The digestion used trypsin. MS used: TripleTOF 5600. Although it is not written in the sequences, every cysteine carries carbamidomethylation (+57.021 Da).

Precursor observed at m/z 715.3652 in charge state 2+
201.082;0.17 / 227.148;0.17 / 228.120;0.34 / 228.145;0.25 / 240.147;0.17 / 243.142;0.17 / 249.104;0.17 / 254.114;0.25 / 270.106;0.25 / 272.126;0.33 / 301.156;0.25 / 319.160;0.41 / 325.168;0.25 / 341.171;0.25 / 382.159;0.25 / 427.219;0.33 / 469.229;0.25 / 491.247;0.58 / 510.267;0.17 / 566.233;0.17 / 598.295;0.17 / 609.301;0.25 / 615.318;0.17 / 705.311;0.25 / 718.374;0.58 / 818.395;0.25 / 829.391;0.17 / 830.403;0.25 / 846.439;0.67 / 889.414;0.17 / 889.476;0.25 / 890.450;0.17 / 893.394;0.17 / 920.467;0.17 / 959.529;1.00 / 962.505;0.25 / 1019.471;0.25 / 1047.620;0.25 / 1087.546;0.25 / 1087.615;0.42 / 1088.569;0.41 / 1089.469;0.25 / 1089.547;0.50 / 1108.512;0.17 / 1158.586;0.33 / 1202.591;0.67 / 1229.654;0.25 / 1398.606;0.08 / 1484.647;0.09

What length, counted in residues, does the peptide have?
The peptide is 15 residues long.

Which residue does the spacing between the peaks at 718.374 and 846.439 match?
The gap amounts to 128.065; the matching residue is glutamine (Q) at residue mass 128.059.

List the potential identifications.
EAAAGALQNITAGDK 99%

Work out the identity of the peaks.
b3-H2O 254.114, b3 272.126, y3-H2O 301.156, y3 319.160, y5 491.247, y13^2 615.318, y7 718.374, y8-NH3 829.391, y8 846.439, y9 959.529, y13 1229.654

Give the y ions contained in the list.
y3, y5, y7, y8, y9 and y13.

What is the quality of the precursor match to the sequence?
Taking 715.3677 as the calculated m/z, the error equals -3.5 ppm.

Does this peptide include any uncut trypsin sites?
Count: 0.